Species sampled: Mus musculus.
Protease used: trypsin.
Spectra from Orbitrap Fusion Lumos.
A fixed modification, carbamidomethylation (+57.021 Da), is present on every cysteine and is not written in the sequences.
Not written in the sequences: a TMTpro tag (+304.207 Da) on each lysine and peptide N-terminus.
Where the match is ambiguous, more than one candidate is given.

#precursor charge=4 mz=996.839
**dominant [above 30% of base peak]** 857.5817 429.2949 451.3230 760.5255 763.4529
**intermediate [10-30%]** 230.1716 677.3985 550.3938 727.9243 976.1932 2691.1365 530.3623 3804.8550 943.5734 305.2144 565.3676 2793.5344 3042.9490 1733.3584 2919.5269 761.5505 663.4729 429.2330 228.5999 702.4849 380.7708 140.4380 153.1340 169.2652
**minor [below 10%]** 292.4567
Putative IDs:
* KLSSAEETAFQTPKPSQTPSVPPLVK	90%
Mods: only the fixed ones; Molecular formula: C156[13C]28H303N35[15N]8O52; Explained intensity: 62%; Backbone bonds with an ion: 8 of 25; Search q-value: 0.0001; Source protein: Nucleoporin NDC1 (Ndc1, Q8VCB1); Protein positions: 404-429; Precursor neutral mass: 3983.327 Da; Order taken from the database: K1-E7, F10-V21
Peak labels: y5 at 857.58 | y5²⁺ at 429.29 | y1 at 451.32 | y4 at 760.53 | b9²⁺ at 763.45 | b7²⁺ at 677.40 | y2 at 550.39 | b8²⁺ at 727.92 | int. PK at 530.36 | cleaved tag at 305.21 | y3 at 663.47 | y4²⁺ at 380.77